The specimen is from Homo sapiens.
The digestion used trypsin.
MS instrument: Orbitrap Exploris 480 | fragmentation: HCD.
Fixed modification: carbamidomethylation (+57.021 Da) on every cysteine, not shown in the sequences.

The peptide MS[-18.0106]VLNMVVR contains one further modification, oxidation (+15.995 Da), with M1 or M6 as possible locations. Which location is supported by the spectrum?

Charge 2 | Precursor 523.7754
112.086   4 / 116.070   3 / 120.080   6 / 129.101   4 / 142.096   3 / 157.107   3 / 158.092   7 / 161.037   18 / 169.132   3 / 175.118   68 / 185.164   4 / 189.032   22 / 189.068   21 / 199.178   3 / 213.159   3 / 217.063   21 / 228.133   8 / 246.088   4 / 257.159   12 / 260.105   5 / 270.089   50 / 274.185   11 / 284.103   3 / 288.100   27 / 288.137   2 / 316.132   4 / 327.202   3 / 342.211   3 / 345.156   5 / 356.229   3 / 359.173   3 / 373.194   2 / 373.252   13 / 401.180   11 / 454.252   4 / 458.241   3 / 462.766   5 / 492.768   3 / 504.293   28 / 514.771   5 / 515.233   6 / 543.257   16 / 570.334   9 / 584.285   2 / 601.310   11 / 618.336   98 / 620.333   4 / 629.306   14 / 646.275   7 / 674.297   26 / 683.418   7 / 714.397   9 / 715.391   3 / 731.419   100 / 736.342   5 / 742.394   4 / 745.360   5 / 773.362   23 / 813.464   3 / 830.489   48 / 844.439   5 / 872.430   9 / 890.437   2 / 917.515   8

M1 accounts for y5 at 618.336, y6 at 731.419 and y7 at 830.489, which M6 cannot do. site: M1 | peptide: M[+15.9949]S[-18.0106]VLNMVVR.

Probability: 90%
Ions assigned: 731.419 (y6); 618.336 (y5); 175.118 (y1); 830.489 (y7); 504.293 (y4); 674.297 (b6); 773.362 (b7); 189.068 (a2); 217.063 (b2); 543.257 (b5); 373.252 (y3); 257.159 (y2-NH3); 274.185 (y2); 601.310 (y5-NH3); 872.430 (b8); 714.397 (y6-NH3); 228.133 (internal-LN); 158.092 (y1-NH3); 844.439 (a8); 514.771 (precursor-H2O++); 345.156 (internal-NMV); 185.164 (internal-VL-CO); 246.088 (internal-NM); 112.086 (imm. R-NH3); 316.132 (b3); 359.173 (internal-LNM); 327.202 (internal-VLN); 356.229 (y3-NH3); 213.159 (internal-VL); 813.464 (y7-NH3); 458.241 (internal-VLNM); 157.107 (y1-H2O); 288.137 (a3)